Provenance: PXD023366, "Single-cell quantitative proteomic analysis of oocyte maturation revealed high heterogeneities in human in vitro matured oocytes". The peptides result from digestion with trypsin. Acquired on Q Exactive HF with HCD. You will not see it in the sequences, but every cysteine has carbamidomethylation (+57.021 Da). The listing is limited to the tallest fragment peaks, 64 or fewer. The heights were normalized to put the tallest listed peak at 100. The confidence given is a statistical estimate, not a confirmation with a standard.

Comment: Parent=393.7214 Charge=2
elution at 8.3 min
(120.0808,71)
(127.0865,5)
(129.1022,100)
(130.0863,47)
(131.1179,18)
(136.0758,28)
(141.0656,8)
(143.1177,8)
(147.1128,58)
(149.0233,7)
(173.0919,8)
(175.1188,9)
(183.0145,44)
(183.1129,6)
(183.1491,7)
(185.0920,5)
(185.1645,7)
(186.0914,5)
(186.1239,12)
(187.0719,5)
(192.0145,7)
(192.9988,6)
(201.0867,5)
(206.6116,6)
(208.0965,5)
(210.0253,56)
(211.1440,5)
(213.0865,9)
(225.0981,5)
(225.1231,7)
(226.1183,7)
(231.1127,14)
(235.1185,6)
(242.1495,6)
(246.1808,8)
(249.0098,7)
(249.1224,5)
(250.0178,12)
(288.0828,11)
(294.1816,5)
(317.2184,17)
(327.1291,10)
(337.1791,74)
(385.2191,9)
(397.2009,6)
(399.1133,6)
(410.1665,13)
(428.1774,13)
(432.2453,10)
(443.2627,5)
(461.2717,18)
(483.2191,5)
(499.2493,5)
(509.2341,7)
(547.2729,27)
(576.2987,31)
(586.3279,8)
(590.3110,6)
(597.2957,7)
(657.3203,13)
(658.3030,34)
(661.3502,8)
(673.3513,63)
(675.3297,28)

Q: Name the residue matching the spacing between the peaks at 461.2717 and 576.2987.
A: Observed difference: 115.0270. Matching residue: aspartate (D). Residue mass: 115.0269.

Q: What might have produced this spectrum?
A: LPDNTVK (prob. 0.99)

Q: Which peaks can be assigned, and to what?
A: 129.1022: y1-H2O+ | 337.1791: y6++ | 673.3513: y6+ | 147.1128: y1+ | 130.0863: y1-NH3+ | 576.2987: y5+ | 461.2717: y4+ | 428.1774: internal PDNT | 327.1291: internal PDN | 246.1808: y2+ | 183.1491: a2+ | 211.1440: b2+ | 443.2627: y4-H2O+

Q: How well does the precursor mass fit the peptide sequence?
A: The deviation from the calculated m/z of 393.7214 is -0.1 ppm.

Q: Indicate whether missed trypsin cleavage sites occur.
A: No site was missed.

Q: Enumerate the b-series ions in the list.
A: b2.

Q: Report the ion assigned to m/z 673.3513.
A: m/z 673.3513 is due to y6+, that is, the last 6 residues (PDNTVK), charge 1+.